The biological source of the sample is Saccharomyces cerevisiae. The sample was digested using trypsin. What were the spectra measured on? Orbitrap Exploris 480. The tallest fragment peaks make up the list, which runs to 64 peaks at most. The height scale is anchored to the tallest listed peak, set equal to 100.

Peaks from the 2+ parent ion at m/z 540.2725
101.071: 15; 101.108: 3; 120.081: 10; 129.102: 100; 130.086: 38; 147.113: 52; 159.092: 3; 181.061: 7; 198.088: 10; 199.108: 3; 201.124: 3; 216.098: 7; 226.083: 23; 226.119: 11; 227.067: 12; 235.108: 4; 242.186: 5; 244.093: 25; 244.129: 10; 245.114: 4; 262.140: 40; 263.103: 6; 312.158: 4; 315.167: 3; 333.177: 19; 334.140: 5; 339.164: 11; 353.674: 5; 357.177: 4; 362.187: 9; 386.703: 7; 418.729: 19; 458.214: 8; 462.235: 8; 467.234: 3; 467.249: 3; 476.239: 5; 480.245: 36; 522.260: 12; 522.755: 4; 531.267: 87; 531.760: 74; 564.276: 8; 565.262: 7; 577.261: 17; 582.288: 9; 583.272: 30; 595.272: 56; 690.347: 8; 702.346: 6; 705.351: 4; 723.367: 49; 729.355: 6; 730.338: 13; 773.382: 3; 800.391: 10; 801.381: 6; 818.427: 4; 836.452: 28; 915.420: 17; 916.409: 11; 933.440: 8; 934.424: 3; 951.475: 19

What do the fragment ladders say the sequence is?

Precursor m/z = 540.2725, charge = 2+, neutral mass = 1078.530 Da.

Reading from the C-terminal end, the y series starts at water plus a proton (19.018):
y1 147.113: +128.095 = K
y2 262.140: +115.027 = D
y3 333.177: +71.037 = A
y4 480.245: +147.068 = F
y5 595.272: +115.027 = D
y6 723.367: +128.095 = K
y7 836.452: +113.085 = L/I
y8 951.475: +115.023 = D
The whole peptide (MH+) lies 128.06 above the last y ion, matching Q

b ions, from the N-terminus, starting at a proton (1.007):
b2 244.093: +243.086 = maybe D + Q, or E + N, or G + W; order not shown
b3 357.177: +113.084 = L/I
b(n) 933.440: +576.263 = residues not identified by this step
Last b ion to MH+ minus water: 128.09 = K

This spectrum was matched to QDIKDFADK, which has a computed mass of 1078.529 Da. The steps do not tell L from I, so the letters chosen there are not shown by the ladders.

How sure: 0.99
Labelled peaks:
ion	m/z
y1 +K	147.113
y2 +D	262.140
y3 +A	333.177
y4 +F	480.245
y5 +D	595.272
y6 +K	723.367
y6 2+	362.187
y7 +I	836.452
y7 2+	418.729
y8 +D	951.475
y8 2+	476.239
b2 +QD	244.093
b3 +I	357.177
b8	933.440
y1-H2O	129.102
y1-NH3	130.086
y2-H2O	244.129
y2-NH3	245.114
y3-H2O	315.167
y4-H2O	462.235
y5-H2O	577.261
y6-H2O	705.351
y6-NH3 2+	353.674
y8-H2O 2+	467.234
b2-H2O	226.083
b2-NH3	227.067
b3-H2O	339.164
b5-H2O	582.288
b5-NH3	583.272
b6-H2O	729.355
b6-NH3	730.338
b7-H2O	800.391
b7-NH3	801.381
b8-H2O	915.420
b8-NH3	916.409
b8-H2O 2+	458.214
a1	101.071
a2	216.098
precursor-H2O 2+	531.267
precursor-NH3 2+	531.760
internal-DF-CO	235.108
internal-IK	242.186
internal-DF	263.103
internal-DFA	334.140
immonium K	101.108
immonium F	120.081